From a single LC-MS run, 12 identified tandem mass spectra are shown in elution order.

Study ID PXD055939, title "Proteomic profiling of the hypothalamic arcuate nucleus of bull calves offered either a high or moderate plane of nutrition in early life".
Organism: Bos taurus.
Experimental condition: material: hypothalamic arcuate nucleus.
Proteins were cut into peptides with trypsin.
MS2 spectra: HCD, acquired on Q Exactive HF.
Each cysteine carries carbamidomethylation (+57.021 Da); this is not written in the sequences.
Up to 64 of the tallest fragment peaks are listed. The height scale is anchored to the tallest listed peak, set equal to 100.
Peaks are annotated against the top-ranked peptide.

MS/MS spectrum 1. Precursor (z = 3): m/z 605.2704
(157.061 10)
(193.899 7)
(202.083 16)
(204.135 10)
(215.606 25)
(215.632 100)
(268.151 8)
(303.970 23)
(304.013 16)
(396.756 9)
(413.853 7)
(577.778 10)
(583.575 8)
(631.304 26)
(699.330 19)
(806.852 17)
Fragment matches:
204.135 y2+ +GK
631.304 y6+
577.778 y11++
699.330 y13++ +EN
202.083 b2+ +SN
Peptide call: SNSQENVEASHPSQDGK - fairly high
Monoisotopic mass: 1812.7874 Da
Bonds covered: 5 of 16

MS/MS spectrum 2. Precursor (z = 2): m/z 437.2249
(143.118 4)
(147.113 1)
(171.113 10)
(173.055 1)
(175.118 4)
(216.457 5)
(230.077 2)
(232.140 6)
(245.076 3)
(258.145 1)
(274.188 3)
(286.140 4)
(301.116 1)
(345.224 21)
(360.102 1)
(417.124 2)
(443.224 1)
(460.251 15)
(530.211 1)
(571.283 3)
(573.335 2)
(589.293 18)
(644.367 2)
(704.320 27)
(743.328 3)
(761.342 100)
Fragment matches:
175.118 y1+ +R
274.188 y2+ +V
460.251 y4+ +GE
573.335 y5+ +I
644.367 y6+ +A
230.077 b2+ +ND
301.116 b3+ +A
443.224 y4-NH3+
Peptide call: NDAIGEVR - fairly high
Monoisotopic mass: 872.4352 Da
Bonds covered: 5 of 7
Probable co-eluting peptide: IGDEDIGR [z=2] - b2+ 171.113, y2+ 232.140, b3+ 286.140, y3+ 345.224, b5+ 530.211, y5+ 589.293, y6+ 704.320, y7+ 761.342

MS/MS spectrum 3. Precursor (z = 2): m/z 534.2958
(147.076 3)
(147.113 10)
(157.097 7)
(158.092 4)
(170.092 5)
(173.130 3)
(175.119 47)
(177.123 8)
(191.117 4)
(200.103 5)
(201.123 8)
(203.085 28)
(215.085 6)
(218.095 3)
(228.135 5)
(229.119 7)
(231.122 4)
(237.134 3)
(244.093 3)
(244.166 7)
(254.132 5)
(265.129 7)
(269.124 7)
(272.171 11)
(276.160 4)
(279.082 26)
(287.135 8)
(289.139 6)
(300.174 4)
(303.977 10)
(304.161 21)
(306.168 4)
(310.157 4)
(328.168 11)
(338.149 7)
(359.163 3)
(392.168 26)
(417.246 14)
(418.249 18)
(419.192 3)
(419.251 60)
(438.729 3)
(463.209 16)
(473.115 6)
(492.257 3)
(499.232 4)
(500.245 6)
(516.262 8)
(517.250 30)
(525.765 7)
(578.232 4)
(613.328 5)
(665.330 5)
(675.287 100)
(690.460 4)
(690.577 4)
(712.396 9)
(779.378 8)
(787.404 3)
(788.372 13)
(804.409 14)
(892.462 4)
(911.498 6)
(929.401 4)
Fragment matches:
147.113 y1+ +K
276.160 y2+ +E
500.245 y4+ +SH
613.328 y5+ +I
712.396 y6+ +V
911.498 y8+ +AQ
157.097 b2+ +GV
228.135 b3+ +A
Peptide call: GVAQVISHEK - fairly high
Monoisotopic mass: 1066.5771 Da
Bonds covered: 7 of 9

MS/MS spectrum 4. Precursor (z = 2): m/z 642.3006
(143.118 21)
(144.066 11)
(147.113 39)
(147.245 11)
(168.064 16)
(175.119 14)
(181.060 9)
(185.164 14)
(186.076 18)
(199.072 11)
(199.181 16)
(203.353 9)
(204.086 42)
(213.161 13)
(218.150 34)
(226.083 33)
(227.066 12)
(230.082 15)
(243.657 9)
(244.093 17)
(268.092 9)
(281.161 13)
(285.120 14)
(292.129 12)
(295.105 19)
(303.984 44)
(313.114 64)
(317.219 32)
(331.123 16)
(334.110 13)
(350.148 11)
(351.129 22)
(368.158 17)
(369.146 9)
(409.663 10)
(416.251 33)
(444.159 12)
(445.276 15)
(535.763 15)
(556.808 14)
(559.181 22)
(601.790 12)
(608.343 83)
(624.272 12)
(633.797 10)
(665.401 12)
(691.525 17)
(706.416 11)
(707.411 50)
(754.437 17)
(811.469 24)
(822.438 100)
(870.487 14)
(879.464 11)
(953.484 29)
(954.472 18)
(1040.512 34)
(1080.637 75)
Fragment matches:
147.113 y1+ +K
218.150 y2+ +A
317.219 y3+ +V
445.276 y4+ +Q
608.343 y5+ +Y
707.411 y6+ +V
822.438 y7+ +D
953.484 y8+ +M
1040.512 y9+ +S
244.093 b2+ +EN
331.123 b3+ +S
226.083 b2-H2O+
227.066 b2-NH3+
313.114 b3-H2O+
444.159 b4-H2O+
559.181 b5-H2O+
633.797 precursor-NH3++
292.129 int. YQ
334.110 int. SMD
Peptide call: ENSMDVYQVAK - high
Monoisotopic mass: 1282.5864 Da
Bonds covered: 9 of 10

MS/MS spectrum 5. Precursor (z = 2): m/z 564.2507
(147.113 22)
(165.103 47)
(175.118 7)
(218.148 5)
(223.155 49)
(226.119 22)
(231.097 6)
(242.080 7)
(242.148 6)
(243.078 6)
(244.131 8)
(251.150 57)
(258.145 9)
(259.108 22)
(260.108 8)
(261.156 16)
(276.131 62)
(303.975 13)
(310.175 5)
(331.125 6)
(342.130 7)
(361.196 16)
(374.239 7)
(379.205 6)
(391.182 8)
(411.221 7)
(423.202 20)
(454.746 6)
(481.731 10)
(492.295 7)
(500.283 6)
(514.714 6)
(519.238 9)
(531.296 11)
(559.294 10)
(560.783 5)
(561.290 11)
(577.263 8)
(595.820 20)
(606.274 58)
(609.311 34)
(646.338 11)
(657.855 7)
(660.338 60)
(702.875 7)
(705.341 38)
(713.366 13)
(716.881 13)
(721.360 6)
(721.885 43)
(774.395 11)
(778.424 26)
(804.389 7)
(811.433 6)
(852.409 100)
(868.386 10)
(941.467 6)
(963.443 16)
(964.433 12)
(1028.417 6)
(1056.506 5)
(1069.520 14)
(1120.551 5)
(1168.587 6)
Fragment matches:
147.113 y1+ +K
310.175 y2+ +Y
411.221 y3+ +T
721.360 y5+ +YF
868.386 y6+ +M(+15.99)
1028.417 y7+ +C
514.714 y7++
260.108 b2+ +VC
804.389 y6-CH4SO+
Peptide call: VCM(+15.99)YFTYK - fairly high
Monoisotopic mass: 1126.4827 Da
Bonds covered: 6 of 7
Probable co-eluting peptide: FQFVSGADEK [z=2] - b2+ 276.131, y3+ 391.182, b3+ 423.202, y5+ 519.238, y6+ 606.274, y7+ 705.341, y8+ 852.409

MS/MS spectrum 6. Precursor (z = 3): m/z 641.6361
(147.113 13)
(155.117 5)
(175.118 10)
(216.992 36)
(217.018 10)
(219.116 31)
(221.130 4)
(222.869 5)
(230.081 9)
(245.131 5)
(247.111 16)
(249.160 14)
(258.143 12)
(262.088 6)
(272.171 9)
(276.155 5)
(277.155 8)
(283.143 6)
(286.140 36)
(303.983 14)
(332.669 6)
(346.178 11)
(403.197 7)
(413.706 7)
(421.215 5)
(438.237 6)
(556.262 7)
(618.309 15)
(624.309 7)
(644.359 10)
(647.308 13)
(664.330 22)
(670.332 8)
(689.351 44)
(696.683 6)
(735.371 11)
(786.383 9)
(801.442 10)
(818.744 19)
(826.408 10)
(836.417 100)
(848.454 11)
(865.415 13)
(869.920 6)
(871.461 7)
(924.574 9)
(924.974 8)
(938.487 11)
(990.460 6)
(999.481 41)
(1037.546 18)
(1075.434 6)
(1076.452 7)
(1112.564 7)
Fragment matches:
147.113 y1+ +K
438.237 y3+ +YQ
664.330 y5+ +PE
332.669 y5++
735.371 y6+ +A
848.454 y7+ +I
670.332 b6+
258.143 y2-NH3+
421.215 y3-NH3+
647.308 y5-NH3+
Peptide call: GHNTFLM(+15.99)EEIAPEYQK - fairly high
Monoisotopic mass: 1921.8880 Da
Bonds covered: 6 of 15

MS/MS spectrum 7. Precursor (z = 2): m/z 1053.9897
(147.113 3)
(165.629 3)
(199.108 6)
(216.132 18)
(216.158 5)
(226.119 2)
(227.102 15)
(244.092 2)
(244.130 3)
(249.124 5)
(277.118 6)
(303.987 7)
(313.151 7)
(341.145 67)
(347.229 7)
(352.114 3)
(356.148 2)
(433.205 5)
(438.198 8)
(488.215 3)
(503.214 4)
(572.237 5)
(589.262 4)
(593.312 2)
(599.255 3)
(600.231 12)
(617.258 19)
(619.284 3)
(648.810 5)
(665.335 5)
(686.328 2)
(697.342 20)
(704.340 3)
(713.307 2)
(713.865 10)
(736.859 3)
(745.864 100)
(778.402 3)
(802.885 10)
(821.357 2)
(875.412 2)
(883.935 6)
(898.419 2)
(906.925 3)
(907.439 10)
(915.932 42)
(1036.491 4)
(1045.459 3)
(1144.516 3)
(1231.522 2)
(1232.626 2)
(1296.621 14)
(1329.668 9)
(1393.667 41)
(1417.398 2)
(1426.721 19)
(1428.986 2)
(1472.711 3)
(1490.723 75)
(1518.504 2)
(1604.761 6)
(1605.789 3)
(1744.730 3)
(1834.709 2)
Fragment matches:
147.113 y1+ +K
347.229 y3+ +SL
1036.491 y9+
1296.621 y11+ +PY
648.810 y11++
1393.667 y12+ +P
697.342 y12++
1490.723 y13+ +P
745.864 y13++
1604.761 y14+ +N
802.885 y14++
915.932 y16++ +PE
277.118 b2+ +FE
503.214 b4+ +PE
617.258 b5+ +N
1329.668 y12-CH4SO+
665.335 y12-CH4SO++
1426.721 y13-CH4SO+
1472.711 y13-H2O+
713.865 y13-CH4SO++
736.859 y13-H2O++
883.935 y16-CH4SO++
906.925 y16-H2O++
600.231 b5-NH3+
249.124 a2+
589.262 a5+
199.108 int. EP-CO
227.102 int. EP
244.092 int. EN
341.145 int. PEN
356.148 int. EPE
438.198 int. PENP
Peptide call: FEPENPPPYEEAM(+15.99)NVSLK - high
Monoisotopic mass: 2105.9616 Da
Bonds covered: 8 of 17

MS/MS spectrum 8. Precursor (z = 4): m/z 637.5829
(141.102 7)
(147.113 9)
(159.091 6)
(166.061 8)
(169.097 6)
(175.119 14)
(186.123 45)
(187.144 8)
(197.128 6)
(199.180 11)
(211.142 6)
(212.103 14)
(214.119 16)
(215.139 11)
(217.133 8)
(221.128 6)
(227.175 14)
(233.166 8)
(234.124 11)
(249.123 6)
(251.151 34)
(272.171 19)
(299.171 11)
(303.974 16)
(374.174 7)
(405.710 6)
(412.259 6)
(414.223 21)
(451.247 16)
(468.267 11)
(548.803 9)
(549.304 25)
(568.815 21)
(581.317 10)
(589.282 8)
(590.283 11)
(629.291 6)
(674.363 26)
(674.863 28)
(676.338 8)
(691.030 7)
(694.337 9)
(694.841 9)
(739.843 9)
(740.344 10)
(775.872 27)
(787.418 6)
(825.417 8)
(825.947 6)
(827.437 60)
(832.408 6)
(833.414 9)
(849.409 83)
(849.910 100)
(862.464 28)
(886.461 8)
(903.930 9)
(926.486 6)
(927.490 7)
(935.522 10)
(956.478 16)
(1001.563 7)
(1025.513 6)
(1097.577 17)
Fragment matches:
175.119 y1+ +R
827.437 y7+
414.223 y7++
956.478 y8+ +E
691.030 y18+++
251.151 b2+ +LH
676.338 b6+
926.486 b8+ +HL
568.815 b10++ +PL
674.363 b12++ +PN
405.710 y7-NH3++
927.490 y16-H2O++
787.418 b14-H2O++
374.174 int. PFE
674.863 b12++ 13C
Peptide call: LHPEAQHLPLPNPFEPGQEQLR - fairly high
Monoisotopic mass: 2546.3030 Da
Bonds covered: 9 of 21

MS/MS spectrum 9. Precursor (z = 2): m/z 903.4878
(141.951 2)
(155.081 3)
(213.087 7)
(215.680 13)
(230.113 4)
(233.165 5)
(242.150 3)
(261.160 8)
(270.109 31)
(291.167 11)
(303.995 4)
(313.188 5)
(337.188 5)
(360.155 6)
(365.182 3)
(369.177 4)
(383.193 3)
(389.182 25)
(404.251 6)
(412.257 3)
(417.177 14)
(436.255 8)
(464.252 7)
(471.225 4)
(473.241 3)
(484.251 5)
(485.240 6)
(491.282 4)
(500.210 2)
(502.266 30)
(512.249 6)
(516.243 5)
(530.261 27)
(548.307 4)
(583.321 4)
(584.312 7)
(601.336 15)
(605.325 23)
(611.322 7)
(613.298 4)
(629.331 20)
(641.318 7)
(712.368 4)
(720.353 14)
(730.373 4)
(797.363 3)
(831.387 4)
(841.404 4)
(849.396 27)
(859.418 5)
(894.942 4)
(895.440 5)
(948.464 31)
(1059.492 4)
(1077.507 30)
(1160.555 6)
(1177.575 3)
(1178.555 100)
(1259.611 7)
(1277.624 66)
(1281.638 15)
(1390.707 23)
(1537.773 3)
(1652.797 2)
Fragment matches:
1281.638 y11+
641.318 y11++
242.150 b2+ +LQ
313.188 b3+ +A
412.257 b4+ +V
Peptide call: LQAVLPPAVWNADQQR - fairly high
Monoisotopic mass: 1804.9584 Da
Bonds covered: 4 of 15
Probable co-eluting peptide: GPDFLVTEVENGGSLGSK [z=2] - b2+ 155.081, b3+ 270.109, y3+ 291.167, y4+ 404.251, b4+ 417.177, y5+ 491.282, b5+ 530.261, y6+ 548.307, y7+ 605.325, b6+ 629.331, b8+ 859.418, y12+ 1177.575

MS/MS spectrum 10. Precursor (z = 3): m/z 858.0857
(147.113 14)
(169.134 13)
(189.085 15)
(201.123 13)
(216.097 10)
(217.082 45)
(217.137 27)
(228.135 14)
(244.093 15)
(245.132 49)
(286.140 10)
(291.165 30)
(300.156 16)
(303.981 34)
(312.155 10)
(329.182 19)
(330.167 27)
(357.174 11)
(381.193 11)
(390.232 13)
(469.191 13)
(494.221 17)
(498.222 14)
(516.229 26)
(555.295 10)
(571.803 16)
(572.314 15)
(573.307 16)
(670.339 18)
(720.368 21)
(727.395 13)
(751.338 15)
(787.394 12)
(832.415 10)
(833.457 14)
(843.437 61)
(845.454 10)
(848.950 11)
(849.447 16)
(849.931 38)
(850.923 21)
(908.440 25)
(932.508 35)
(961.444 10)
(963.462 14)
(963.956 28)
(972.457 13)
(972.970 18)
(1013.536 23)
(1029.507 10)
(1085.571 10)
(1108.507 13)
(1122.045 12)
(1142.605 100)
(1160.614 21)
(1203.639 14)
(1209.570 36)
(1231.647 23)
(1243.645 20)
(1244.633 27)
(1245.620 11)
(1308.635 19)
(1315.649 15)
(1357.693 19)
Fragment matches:
147.113 y1+ +K
843.437 y7+
1013.536 y9+ +GL
1315.649 y12+ +ACA
850.923 y17++
908.440 y18++ +D
972.457 y19++ +Q
1122.045 y22++ +ADI
217.082 b2+ +SE
330.167 b3+ +I
516.229 b5+ +AD
963.462 y19-H2O++
963.956 y19-NH3++
312.155 b3-H2O+
498.222 b5-H2O+
189.085 a2+
216.097 int. AGS
244.093 int. DGA
300.156 int. IAD
329.182 int. AGSL
Peptide call: SEIADIQDGAGSLACAGLPHDLSFK - fairly high
Monoisotopic mass: 2571.2275 Da
Bonds covered: 10 of 24

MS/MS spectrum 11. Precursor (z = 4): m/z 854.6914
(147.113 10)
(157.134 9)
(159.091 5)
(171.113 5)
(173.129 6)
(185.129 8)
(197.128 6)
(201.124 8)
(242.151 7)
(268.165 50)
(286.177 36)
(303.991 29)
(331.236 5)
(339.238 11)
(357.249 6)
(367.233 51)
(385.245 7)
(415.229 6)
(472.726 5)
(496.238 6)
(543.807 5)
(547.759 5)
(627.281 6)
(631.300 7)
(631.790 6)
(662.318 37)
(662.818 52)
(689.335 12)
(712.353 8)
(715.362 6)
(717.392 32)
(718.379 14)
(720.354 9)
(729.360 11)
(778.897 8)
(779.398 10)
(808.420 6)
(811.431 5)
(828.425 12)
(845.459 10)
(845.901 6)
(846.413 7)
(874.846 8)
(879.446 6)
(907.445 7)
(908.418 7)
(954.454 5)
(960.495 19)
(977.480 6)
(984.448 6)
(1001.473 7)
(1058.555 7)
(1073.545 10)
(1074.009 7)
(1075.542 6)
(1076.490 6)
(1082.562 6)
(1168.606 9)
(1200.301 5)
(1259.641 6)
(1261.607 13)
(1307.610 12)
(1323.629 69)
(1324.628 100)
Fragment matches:
147.113 y1+ +K
331.236 y3+ +AL
845.459 y8+
960.495 y9+ +D
242.151 b2+ +LQ
1261.607 b12+
631.300 b12++
729.360 b14++ +PV
778.897 b15++ +V
828.425 b16++ +V
1076.490 b10-NH3+
720.354 b14-H2O++
779.398 b15++ 13C
Peptide call: LQAEGHLCPSPAPVVVIVCGGNSIDSGELQALK - fairly high
Monoisotopic mass: 3414.7276 Da
Bonds covered: 9 of 32

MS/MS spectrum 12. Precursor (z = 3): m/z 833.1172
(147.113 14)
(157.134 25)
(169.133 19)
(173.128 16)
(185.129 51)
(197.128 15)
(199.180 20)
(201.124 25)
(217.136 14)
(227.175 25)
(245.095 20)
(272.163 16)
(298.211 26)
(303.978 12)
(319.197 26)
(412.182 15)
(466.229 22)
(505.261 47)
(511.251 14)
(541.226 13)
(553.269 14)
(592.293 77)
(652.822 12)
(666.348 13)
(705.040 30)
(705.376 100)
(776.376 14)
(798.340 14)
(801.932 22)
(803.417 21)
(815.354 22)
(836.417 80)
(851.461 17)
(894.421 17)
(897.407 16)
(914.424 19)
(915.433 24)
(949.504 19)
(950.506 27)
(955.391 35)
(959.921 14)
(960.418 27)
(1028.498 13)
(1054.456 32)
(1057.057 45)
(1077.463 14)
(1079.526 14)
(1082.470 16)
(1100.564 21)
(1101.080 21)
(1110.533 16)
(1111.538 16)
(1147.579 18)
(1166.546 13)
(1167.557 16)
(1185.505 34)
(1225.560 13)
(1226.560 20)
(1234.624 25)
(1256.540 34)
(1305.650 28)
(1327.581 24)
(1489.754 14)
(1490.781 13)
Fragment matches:
553.269 y4+
666.348 y5+ +L
803.417 y6+ +H
1147.579 y10+
1234.624 y11+ +S
1305.650 y12+ +A
1489.754 y14+ +AL
801.932 y15++ +L
851.461 y16++ +V
1057.057 y20++
1100.564 y21++ +S
185.129 b2+ +LA
298.211 b3+ +L
157.134 a2+
412.182 int. PDAQ
511.251 int. PDAQV
Peptide call: LALSPDAQVLALASGSSIHLYNTR - high
Monoisotopic mass: 2496.3336 Da
Bonds covered: 12 of 23
Probable co-eluting peptide: AEGSDVANAVLDGADCIMLSGETAK [z=3] - y1+ 147.113, y3+ 319.197, y5+ 505.261, y6+ 592.293, y7+ 705.376, b9+ 815.354, y8+ 836.417, b10+ 914.424, y9+ 949.504